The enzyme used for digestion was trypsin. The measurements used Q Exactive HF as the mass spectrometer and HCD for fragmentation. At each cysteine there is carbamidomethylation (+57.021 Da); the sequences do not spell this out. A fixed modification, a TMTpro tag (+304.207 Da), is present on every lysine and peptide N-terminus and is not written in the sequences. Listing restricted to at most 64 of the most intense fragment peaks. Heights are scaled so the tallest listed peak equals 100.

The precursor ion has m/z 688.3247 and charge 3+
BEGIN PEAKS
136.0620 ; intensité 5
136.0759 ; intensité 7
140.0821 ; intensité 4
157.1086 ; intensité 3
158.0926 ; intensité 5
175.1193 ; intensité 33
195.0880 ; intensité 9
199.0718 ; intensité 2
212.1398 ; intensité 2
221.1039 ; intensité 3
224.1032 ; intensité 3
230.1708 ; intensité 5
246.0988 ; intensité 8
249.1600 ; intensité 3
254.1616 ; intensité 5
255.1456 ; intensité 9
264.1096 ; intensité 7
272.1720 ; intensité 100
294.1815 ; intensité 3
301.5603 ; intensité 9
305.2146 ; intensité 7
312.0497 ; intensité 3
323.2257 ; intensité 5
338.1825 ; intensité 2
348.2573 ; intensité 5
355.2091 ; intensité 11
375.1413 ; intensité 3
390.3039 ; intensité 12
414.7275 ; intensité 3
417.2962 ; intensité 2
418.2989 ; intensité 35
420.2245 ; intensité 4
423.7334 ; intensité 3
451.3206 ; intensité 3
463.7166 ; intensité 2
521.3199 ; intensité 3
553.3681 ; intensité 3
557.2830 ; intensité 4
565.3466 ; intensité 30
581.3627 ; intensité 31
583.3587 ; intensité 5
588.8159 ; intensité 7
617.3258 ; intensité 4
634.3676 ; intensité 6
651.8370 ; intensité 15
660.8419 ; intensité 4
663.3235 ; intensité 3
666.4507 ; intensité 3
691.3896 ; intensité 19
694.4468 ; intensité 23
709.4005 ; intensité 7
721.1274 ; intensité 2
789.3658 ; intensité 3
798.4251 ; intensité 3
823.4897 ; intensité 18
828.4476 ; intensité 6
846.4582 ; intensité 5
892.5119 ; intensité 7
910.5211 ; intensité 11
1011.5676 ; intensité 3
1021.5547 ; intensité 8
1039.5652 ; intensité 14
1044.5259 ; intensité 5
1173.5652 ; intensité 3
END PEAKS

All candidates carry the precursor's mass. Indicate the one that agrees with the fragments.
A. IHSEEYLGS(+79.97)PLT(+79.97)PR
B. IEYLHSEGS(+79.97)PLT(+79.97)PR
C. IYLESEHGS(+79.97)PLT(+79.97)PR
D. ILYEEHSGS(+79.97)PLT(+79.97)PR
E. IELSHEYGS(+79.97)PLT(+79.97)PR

(C)

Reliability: firm, 99%
Fragment ions:
imm(Y): 136.0759
y1-H2O+: 157.1086
y1-NH3+: 158.0926
y1+: 175.1193
internal-HG: 195.0880
y2-H2O+: 254.1616
y2-NH3+: 255.1456
y2+: 272.1720
intact tag: 305.2146
y3-H3PO4+: 355.2091
a1+: 390.3039
b1+: 418.2989
y8-H3PO4++: 463.7166
a2+: 553.3681
y5-H3PO4+: 565.3466
b2+: 581.3627
b7++: 588.8159
b8++: 617.3258
b9-H3PO4++: 651.8370
y5+: 663.3235
a3+: 666.4507
b3+: 694.4468
y7-H3PO4+: 789.3658
b4+: 823.4897
b5-H2O+: 892.5119
b5+: 910.5211
a6+: 1011.5676
b6-H2O+: 1021.5547
b6+: 1039.5652